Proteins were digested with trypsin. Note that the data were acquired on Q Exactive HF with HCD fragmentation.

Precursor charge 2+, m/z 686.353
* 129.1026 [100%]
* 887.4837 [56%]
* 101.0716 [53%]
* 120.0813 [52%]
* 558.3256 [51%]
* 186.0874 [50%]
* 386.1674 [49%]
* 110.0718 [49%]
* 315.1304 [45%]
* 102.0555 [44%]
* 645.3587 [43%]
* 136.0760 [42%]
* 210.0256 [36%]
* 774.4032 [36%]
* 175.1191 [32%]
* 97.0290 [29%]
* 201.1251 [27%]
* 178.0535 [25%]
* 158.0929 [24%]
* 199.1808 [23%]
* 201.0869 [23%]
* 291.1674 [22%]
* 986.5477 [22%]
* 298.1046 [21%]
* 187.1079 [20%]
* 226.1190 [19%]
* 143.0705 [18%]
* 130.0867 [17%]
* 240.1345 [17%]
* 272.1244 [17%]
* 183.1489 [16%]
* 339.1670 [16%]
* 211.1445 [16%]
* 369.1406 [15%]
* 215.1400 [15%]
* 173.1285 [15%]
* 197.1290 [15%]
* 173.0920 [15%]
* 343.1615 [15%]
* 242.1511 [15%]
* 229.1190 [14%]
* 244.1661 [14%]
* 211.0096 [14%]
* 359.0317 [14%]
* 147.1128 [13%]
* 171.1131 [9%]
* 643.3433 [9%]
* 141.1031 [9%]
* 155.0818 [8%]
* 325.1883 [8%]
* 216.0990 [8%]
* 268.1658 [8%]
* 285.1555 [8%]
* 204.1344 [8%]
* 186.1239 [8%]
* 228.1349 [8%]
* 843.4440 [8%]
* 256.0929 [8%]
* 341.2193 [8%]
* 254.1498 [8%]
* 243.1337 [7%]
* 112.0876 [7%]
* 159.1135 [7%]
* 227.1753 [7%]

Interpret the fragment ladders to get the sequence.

A neutral mass of 1370.691 Da follows from the precursor at m/z 686.353 with charge 2+.

y ions, from the C-terminus, starting at water plus a proton (19.018):
y1 147.1128: +128.0950 = K
y2 204.1344: +57.0216 = G
y3 291.1674: +87.0330 = S
y? 558.3256: +267.1582 = a stretch that the mass alone does not identify
y? 645.3587: +87.0331 = S
y? 774.4032: +129.0445 = maybe E
y? 887.4837: +113.0805 = L/I
y? 986.5477: +99.0640 = V
Last y ion to MH+: 385.15 = a stretch that the mass alone does not identify

b ions in order from the N-terminus, measured from a proton (1.007):
b2 186.0874: +185.0801 = tentatively A + N, or G + Q, order unknown
b3 315.1304: +129.0430 = E
b4 386.1674: +71.0370 = A

Result: [gap 185.0801]EAVL[gap 129.0445]S[gap 267.1582]SGK, incomplete where a mass is shown. L stands for leucine or isoleucine, which have the same mass.

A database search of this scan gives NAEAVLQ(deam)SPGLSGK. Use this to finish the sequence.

The gap of 185.0801 is NA, calculated 185.080.
The gap of 129.0445 is Q(deam), calculated 129.043.
The gap of 267.1582 is PGL, calculated 267.158.
Its calculated mass is 1370.704 Da, and the precursor gives 1370.691.

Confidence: 0.99
Marked peaks: {"y(1)": 147.1128, "y(2)": 204.1344, "y(3)": 291.1674, "y(6)": 558.3256, "y(7)": 645.3587, "y(8)": 774.4032, "y(9)": 887.4837, "y(10)": 986.5477, "b(2)": 186.0874, "b(3)": 315.1304, "b(4)": 386.1674, "y(1)-H2O": 129.1026, "y(1)-NH3": 130.0867, "y(2)-H2O": 186.1239, "y(2)-NH3": 187.1079, "b(3)-NH3": 298.1046, "b(4)-NH3": 369.1406, "a(2)": 158.0929, "int PGL": 268.1658, "int AEA": 272.1244, "Imm-E": 102.0555}